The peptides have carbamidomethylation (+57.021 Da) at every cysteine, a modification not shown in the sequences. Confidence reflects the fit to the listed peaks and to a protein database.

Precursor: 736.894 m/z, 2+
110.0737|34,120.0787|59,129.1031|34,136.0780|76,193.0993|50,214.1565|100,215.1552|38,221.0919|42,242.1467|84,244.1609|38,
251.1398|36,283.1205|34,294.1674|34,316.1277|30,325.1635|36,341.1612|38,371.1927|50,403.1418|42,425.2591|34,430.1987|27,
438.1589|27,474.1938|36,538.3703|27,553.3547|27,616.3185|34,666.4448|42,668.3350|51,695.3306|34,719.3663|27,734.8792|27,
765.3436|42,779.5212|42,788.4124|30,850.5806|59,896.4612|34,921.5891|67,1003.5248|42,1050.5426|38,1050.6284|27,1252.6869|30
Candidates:
1. GYSDEAALILHRK	secure, 99%
Formula: C65H105N19O20 | Monoisotopic mass: 1471.7783 Da | Intensity explained: 31% | Source protein: Alpha-mannosidase 2 (Man2a1, P27046) | Precursor neutral mass: 1471.773 Da
Annotated peaks: imm. Y at 136.08; y(8) at 921.59; a(2) at 193.10; int(SDEA) at 403.14; b(2) at 221.09; y(5) at 666.44; y(6) at 779.52; imm. H at 110.07; y(1)-H2O at 129.10; y(11) at 1252.69; y(4) at 553.35; y(9) at 1050.63

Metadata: organism=Mus musculus. Recorded for this sample: material: testis; genotype: pAcr-EGFP transgenic; extract: anti-GFP immunoprecipitation. Digestion protease: trypsin. MS used: TripleTOF 5600.